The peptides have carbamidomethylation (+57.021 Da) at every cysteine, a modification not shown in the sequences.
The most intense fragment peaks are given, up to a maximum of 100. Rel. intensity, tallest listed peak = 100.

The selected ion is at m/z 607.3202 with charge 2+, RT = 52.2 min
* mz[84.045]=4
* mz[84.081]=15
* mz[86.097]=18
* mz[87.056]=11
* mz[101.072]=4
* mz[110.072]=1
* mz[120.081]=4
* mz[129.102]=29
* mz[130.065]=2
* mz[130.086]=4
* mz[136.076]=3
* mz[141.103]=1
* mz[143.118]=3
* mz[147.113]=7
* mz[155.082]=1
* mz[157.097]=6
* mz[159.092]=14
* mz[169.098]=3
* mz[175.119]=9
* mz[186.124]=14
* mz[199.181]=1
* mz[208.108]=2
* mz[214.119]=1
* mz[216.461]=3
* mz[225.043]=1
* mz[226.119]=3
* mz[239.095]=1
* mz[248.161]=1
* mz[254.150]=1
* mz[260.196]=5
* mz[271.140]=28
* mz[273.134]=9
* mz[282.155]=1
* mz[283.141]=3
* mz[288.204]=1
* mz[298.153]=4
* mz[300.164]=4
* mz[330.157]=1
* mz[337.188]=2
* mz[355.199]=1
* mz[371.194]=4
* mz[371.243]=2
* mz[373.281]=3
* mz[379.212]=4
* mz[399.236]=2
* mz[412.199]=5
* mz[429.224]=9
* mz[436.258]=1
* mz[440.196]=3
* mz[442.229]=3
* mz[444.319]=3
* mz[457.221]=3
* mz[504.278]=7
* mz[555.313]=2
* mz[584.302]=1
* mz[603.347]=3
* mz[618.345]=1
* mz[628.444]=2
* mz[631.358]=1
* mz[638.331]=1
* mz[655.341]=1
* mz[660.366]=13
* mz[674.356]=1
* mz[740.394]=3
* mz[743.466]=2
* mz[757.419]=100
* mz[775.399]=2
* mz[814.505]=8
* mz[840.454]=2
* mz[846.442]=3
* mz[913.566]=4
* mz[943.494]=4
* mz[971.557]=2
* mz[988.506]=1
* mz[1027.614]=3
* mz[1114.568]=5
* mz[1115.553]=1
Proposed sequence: VGNWPGVTVER (almost certain, 99%)
Chemical formula: C54H84N16O16
Monoisotopic mass: 1212.6251 Da
Intensity explained: 58%
Backbone bonds with an ion: 8 of 10
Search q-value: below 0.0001
Protein match: Ferrous iron transport protein B (feoB, A0AAX1K0S7)
Residues: 28-38
Measured neutral mass: 1212.626 Da
Order not shown by the fragments: T8-E10
Ions assigned:
ion	m/z
y1	175.119
y4	504.278
y5	603.347
y6	660.366
y7	757.419
y7 2+	379.212
y8	943.494
y10	1114.568
b2	157.097
b3	271.140
b4	457.221
y7-NH3	740.394
b4-NH3	440.196
a2	129.102
a4	429.224
int PG	155.082
int PGV	254.150
int PGVT	355.199
Imm-E-H2O	84.045
Imm-N	87.056
Imm-W	159.092
Likely also present: GKNVADAIAILK, 2+, precursor 606.87. Ions: y1 147.113, b2 186.124, y2 260.196, b3 300.164, y3 373.281, b4 399.236, y4 444.319, y7 743.466, y8 814.505, b9 840.454, y9 913.566, y10 1027.614

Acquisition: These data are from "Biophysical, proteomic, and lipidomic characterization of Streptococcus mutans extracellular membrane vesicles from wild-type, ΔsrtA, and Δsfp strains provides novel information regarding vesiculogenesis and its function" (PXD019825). In terms of species, the sample is from Streptococcus mutans serotype C. Experimental condition: material: cytoplasmic membrane; medium: Terleckyj defined medium; genotype: srtA deletion. Cleaved with trypsin. The data come from Q Exactive HF.